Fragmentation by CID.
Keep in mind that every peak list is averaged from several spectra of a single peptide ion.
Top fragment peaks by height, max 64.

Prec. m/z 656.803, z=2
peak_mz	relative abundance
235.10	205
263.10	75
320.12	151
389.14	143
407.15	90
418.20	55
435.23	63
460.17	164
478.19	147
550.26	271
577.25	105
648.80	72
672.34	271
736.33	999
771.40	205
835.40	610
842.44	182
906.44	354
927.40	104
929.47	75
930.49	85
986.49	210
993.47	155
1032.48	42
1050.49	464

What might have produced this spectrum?
1) DFGSAVWDM[+15.9949]IR (99%)

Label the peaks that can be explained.
- a2+, 235.10
- b2+, 263.10
- b3+, 320.12
- b4-H2O+, 389.14
- b4+, 407.15
- y6++, 418.20
- y3+, 435.23
- b5-H2O+, 460.17
- b5+, 478.19
- y4+, 550.26
- b6+, 577.25
- y5-CH4SO+, 672.34
- y5+, 736.33
- y6-CH4SO+, 771.40
- y6+, 835.40
- y7-CH4SO+, 842.44
- y7+, 906.44
- y8-CH4SO+, 929.47
- y8-CH4SO+ 13C, 930.49
- y9-CH4SO+, 986.49
- y8+, 993.47
- y9-H2O+, 1032.48
- y9+, 1050.49

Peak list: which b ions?
b2, b3, b4, b5 and b6.

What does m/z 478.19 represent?
The annotation at m/z 478.19 is b5+, which stands for the first 5 residues (DFGSA), charge 1+.

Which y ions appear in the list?
y3, y4, y5, y6, y7, y8 and y9.